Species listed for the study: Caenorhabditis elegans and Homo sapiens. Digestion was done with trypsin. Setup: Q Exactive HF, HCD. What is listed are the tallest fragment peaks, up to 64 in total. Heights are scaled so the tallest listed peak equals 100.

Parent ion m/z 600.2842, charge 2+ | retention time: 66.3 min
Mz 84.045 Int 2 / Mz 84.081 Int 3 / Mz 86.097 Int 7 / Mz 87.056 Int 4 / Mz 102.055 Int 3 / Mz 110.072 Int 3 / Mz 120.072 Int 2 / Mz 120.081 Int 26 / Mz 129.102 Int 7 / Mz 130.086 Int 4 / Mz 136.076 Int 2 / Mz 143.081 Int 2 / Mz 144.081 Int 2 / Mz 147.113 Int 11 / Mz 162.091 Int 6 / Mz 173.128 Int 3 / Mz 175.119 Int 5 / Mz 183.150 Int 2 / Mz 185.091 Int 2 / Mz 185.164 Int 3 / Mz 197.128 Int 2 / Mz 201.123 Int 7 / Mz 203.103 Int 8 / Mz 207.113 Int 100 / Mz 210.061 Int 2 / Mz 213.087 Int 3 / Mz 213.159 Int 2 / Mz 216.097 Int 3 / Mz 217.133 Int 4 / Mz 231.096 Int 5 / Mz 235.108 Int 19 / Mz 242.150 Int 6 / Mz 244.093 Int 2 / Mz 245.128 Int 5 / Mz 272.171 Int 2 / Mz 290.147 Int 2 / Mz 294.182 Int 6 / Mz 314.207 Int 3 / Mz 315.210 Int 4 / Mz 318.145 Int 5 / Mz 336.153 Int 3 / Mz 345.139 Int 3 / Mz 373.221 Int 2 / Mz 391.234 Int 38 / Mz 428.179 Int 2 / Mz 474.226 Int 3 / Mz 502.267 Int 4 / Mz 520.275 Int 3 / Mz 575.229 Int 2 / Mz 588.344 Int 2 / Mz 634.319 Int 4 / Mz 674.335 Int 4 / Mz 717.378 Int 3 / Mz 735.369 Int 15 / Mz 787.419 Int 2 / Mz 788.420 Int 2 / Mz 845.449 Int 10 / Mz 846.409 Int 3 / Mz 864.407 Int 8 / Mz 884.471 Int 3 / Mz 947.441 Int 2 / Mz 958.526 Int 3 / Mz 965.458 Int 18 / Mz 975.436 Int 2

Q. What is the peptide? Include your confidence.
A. SFTETNEPFK
ID confidence: very high

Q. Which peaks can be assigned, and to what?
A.
  84.05 immonium E-H2O
  84.08 immonium K-NH3
  87.06 immonium N
  102.06 immonium E
  120.08 immonium F
  129.10 y1-H2O
  130.09 y1-NH3
  147.11 y1
  203.10 TE-CO internal
  207.11 a2
  213.09 TE-H2O internal
  216.10 TN internal
  217.13 PF-CO internal
  231.10 TE internal
  235.11 b2
  244.09 NE internal
  245.13 PF internal
  294.18 y2
  318.15 b3-H2O
  336.15 b3
  345.14 ETN internal
  373.22 y3-H2O
  391.23 y3
  474.23 y8-H2O^2
  502.27 y4-H2O
  520.28 y4
  634.32 y5
  735.37 y6
  864.41 y7
  947.44 y8-H2O
  965.46 y8